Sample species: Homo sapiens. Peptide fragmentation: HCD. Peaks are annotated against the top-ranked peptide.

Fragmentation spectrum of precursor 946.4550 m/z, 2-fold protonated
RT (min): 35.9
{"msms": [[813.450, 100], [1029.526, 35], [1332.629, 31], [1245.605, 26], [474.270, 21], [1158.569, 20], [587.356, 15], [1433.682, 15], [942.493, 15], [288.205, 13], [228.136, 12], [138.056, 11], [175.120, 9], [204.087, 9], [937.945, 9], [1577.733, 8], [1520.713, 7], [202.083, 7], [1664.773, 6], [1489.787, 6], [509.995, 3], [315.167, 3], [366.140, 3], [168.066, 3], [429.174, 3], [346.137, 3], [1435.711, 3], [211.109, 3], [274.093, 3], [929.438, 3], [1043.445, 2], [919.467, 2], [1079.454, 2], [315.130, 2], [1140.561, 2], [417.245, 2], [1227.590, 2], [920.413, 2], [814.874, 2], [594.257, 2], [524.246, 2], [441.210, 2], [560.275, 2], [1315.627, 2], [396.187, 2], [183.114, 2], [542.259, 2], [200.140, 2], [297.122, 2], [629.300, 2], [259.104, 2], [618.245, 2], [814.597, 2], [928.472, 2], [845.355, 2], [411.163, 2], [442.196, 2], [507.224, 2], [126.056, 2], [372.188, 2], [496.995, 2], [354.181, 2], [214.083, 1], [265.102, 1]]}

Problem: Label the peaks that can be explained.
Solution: 813.450 -> y7 | 1029.526 -> y9 | 1332.629 -> y12 | 1245.605 -> y11 | 474.270 -> y4 | 1158.569 -> y10 | 587.356 -> y5 | 1433.682 -> y13 | 942.493 -> y8 | 288.205 -> y2 | 228.136 -> b2 | 175.120 -> y1 | 937.945 -> precursor-17^2 | 1577.733 -> y15 | 1520.713 -> y14 | 202.083 -> NS internal | 1664.773 -> y16 | 315.167 -> b3 | 346.137 -> NSGS internal | 211.109 -> b2-17 | 1079.454 -> b11 | 1140.561 -> y10-18 | 417.245 -> y3 | 1227.590 -> y11-18 | 441.210 -> b5-18 | 560.275 -> b6 | 542.259 -> b6-18 | 200.140 -> a2 | 259.104 -> NSG internal | 442.196 -> b5-17 | 372.188 -> b4 | 354.181 -> b4-18

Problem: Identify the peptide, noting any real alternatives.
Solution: INSGSTSSESEPELGEIR, confident, 99%

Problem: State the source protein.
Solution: N-acetylaspartylglutamate synthase A (RIMKLA, Q8IXN7), residues 342 to 359.

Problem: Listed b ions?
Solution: b2, b3, b4, b6 and b11.